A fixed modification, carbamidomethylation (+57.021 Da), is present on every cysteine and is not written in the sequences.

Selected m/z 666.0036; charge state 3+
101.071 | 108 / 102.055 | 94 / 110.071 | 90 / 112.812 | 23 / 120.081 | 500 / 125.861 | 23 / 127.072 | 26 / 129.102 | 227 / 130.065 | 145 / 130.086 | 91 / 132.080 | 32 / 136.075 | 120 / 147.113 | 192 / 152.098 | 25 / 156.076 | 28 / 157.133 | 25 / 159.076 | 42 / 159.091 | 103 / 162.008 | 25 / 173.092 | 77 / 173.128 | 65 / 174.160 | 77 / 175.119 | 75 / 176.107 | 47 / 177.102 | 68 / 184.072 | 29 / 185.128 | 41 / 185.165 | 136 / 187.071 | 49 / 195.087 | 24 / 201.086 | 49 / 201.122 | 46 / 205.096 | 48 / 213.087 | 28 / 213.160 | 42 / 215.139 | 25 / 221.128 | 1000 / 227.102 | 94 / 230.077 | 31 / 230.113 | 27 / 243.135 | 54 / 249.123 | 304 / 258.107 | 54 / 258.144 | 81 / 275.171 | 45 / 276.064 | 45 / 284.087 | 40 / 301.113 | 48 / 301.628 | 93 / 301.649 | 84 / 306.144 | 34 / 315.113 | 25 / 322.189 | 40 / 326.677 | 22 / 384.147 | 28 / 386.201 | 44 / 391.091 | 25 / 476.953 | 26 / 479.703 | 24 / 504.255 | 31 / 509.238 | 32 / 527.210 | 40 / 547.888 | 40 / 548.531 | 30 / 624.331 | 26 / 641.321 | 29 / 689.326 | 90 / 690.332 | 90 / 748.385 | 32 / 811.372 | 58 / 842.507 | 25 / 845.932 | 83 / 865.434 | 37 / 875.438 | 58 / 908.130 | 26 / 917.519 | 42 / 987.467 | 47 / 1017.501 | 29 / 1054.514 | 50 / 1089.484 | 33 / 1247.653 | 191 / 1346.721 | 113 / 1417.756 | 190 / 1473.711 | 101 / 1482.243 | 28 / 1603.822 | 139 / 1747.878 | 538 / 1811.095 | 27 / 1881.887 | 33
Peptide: TFGSGEAVCGLRPLFEQK (confident, 99%)
Mods: only the fixed ones; Molecular formula: C88H138N24O27S; Explained intensity: 61%; Backbone bonds with an ion: 9 of 17; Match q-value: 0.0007
Fragment annotation: {"immonium Q": 101.071, "immonium E": 102.055, "immonium F": 120.081, "y1-H2O+": 129.102, "y1-NH3+": 130.086, "y1+": 147.113, "int GE-CO": 159.076, "int EA-CO": 173.092, "int FG-CO": 177.102, "int GE": 187.071, "int EA": 201.086, "int FG": 205.096, "a2+": 221.128, "int EQ-CO": 230.113, "b2+": 249.123, "int EQ": 258.107, "y2-NH3+": 258.144, "y2+": 275.171, "b3+": 306.144, "y3-H2O+": 386.201, "y10++": 624.331, "y15++": 845.932, "y16-H2O++": 865.434, "y7+": 917.519, "y10+": 1247.653, "y11+": 1346.721, "y12+": 1417.756, "y14+": 1603.822, "y16+": 1747.878}

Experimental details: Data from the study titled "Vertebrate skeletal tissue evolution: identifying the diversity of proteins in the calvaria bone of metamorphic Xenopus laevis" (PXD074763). The sample analysed here came from Xenopus laevis. Sample details: material: calvaria bone (frontoparietal); time: stage NF60 (metamorphic tadpole). Proteolysis: trypsin. Measurements were performed with Q Exactive HF-X as the instrument. The software merged each recognised isotope cluster into one peak at charge 1.